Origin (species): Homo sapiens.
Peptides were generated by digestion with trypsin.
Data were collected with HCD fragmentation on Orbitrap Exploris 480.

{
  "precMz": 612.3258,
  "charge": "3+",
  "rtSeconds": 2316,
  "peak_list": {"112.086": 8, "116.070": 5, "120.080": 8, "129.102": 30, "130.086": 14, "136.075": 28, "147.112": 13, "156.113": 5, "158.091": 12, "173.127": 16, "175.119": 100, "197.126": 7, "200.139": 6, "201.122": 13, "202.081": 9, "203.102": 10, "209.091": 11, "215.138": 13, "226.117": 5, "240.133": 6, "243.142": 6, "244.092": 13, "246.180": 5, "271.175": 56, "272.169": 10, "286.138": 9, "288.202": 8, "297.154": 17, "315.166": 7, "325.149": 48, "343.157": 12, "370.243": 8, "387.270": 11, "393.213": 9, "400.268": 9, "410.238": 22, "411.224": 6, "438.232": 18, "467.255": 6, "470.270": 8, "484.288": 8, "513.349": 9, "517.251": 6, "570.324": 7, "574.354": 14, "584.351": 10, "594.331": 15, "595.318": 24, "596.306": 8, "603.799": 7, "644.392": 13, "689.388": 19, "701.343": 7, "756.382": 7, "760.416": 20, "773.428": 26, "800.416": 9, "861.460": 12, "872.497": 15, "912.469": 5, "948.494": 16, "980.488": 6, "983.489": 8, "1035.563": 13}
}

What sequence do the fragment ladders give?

At charge 3+, a precursor m/z of 612.3258 gives a neutral mass of 1833.956 Da.

y ladder (C-terminus first), start = water + proton (19.018):
y1 175.119: +156.101 = R
y2 272.169: +97.050 = P
y3 400.268: +128.099 = K
y4 513.349: +113.081 = L/I
y5 644.392: +131.043 = M
y6 773.428: +129.036 = E
y7 872.497: +99.069 = V
y8 1035.563: +163.066 = Y
Step from the last y ion to MH+: 799.40 = a gap that this step does not resolve

Series: b; read from: N-terminus; start: a proton (1.007):
b2 243.142: +242.135 = a mass that would fit E + L/I, or K + N
b(n) 701.343: +458.201 = a gap that this step does not resolve
b(n) 800.416: +99.073 = V

That gives [242.135][458.201]VYVEMLKPR; these steps do not settle the rest. I and L are not distinguished.

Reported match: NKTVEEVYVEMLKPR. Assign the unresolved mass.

242.135 = NK (calculated 242.138)
458.201 = TVEE (calculated 458.201)
The whole peptide comes to 1833.966 Da, against 1833.956 measured.

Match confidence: 99%
Ion assignments: y1 175.119; imm(Y) 136.075; y6 773.428; y7 872.497; y5 644.392; y8 1035.563; y1-NH3 158.091; y2 272.169; y3 400.268; b7 800.416; y4 513.349; imm(R-NH3) 112.086; b10++ 596.306; b6 701.343; b2 243.142; b2-NH3 226.117